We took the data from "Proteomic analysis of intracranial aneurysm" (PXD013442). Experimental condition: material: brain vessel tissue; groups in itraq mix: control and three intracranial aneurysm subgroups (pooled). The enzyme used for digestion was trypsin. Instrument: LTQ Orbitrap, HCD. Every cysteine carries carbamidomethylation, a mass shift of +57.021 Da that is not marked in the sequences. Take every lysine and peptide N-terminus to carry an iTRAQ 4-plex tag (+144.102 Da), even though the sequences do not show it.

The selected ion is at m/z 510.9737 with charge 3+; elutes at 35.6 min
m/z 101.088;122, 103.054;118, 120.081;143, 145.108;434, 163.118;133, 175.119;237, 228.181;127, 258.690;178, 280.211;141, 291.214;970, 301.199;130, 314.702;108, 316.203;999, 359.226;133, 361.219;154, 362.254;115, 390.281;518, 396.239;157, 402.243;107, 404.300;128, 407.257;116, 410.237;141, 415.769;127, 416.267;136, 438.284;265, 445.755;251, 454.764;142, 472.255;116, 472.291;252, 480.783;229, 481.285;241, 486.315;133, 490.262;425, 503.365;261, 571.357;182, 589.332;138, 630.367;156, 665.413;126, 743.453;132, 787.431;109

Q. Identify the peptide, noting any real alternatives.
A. VKDISEVVTPR (secure)

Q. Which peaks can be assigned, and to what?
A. b3²⁺ (316.203) | tag ion (145.108) | y4 (472.291) | b6²⁺ M+1 (481.285) | y1 (175.119) | b6²⁺ (480.783) | y5 (571.357) | b2²⁺ (258.690) | b9²⁺ (630.367) | b5²⁺ (416.267) | b5-H2O²⁺ (407.257) | y7 (787.431)

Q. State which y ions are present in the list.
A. y1, y4, y5 and y7.

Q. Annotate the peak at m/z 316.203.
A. The signal at m/z 316.203 is annotated b3²⁺: the first 3 residues (VKD), charge 2+.